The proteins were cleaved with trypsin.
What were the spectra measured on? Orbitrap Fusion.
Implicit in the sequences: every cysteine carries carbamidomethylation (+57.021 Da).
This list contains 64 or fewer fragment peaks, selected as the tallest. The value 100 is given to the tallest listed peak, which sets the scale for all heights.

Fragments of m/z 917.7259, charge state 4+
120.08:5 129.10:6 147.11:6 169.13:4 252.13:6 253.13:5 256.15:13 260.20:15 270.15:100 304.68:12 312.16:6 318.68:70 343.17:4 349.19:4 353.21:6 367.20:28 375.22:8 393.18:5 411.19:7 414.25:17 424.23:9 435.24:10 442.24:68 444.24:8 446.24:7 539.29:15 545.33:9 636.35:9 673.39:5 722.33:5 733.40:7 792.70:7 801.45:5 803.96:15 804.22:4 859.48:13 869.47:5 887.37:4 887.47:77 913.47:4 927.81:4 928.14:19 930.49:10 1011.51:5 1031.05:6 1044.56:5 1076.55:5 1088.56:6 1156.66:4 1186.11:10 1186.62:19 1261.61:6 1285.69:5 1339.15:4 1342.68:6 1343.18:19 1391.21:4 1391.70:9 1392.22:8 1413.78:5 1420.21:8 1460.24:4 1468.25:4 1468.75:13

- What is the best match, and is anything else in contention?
  ERGVPPPPGPPSEPVDWNFAQKELLEQQGIDIK, probability 0.99

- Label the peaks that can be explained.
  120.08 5 imm(F)
129.10 6 y1-18
147.11 6 y1
169.13 4 unassigned
252.13 6 internal PPG
253.13 5 unassigned
256.15 13 unassigned
260.20 15 y2
270.15 100 b5(2+)
304.68 12 unassigned
312.16 6 internal PVD
318.68 70 b6(2+)
343.17 4 b3
349.19 4 internal PPPG
353.21 6 unassigned
367.20 28 b7(2+)
375.22 8 y3
393.18 5 unassigned
411.19 7 internal PPSE
414.25 17 a4
424.23 9 b4-18
435.24 10 b9-18(2+)
442.24 68 b4
444.24 8 b9(2+)
446.24 7 internal PPPPG
539.29 15 b5
545.33 9 y5
636.35 9 b6
673.39 5 y6
722.33 5 unassigned
733.40 7 b7
792.70 7 unassigned
801.45 5 y7
803.96 15 unassigned
804.22 4 unassigned
859.48 13 a9
869.47 5 b9-18
887.37 4 unassigned
887.47 77 b9
913.47 4 b25(3+)
927.81 4 y24(3+)
928.14 19 unassigned
930.49 10 y8
1011.51 5 y27(3+)
1031.05 6 unassigned
1044.56 5 unassigned
1076.55 5 unassigned
1088.56 6 unassigned
1156.66 4 y10
1186.11 10 y20(2+)
1186.62 19 y20(2+) iso1
1261.61 6 unassigned
1285.69 5 y11
1339.15 4 unassigned
1342.68 6 y23(2+)
1343.18 19 unassigned
1391.21 4 y24(2+)
1391.70 9 unassigned
1392.22 8 unassigned
1413.78 5 y12
1420.21 8 unassigned
1460.24 4 unassigned
1468.25 4 y26(2+)
1468.75 13 y26(2+) iso1

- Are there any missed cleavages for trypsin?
  2 skipped, after R2 and K22.

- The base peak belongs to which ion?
  The annotation at m/z 270.15 is b5(2+), which stands for the first 5 residues (ERGVP), charge 2+.